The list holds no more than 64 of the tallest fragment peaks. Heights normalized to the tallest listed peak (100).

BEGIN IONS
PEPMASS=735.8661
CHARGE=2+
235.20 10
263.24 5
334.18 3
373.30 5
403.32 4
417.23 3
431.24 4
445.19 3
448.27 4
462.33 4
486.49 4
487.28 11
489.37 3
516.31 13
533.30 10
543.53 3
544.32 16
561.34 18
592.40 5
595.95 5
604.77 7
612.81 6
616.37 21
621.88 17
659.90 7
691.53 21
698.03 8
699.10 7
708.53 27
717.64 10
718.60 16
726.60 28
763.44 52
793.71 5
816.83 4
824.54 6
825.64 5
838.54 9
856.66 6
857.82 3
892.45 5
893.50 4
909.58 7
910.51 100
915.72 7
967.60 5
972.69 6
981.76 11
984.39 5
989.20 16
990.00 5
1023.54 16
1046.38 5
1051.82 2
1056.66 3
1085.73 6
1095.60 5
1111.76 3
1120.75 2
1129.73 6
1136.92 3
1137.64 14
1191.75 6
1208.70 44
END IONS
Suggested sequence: YVANLFFENSTR[Label:13C(6)15N(4)] (almost certain, 99%)
Bonds covered: 8 of 11
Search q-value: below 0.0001
From protein: Aspartate carbamoyltransferase catalytic subunit (pyrB, A6QGA1)
Position in protein: 39-50
Residues the ladder does not order: Y1-V2, S10-R12
Fragment matches:
  235.20 a2
  263.24 b2
  334.18 b3
  373.30 y3
  431.24 b4-NH3
  448.27 b4
  487.28 y4
  533.30 a5
  544.32 b5-NH3
  561.34 b5
  616.37 y5
  708.53 b6
  763.44 y6
  838.54 b7-NH3
  892.45 y7-H2O
  910.51 y7
  967.60 b8-NH3
  1023.54 y8
  1137.64 y9
  1208.70 y10

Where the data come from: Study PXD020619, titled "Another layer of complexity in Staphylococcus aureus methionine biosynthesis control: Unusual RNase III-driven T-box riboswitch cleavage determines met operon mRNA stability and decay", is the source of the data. Organism(s): Staphylococcus aureus subsp. aureus str. Newman. Experimental condition: strain: Newman; material: cells; medium: chemically defined medium without methionine; treatment: methionine addition after methionine deprivation; dose: 10 mM methionine. Proteins were digested with trypsin. Fragment masses are of low resolution, good to about 0.5 m/z.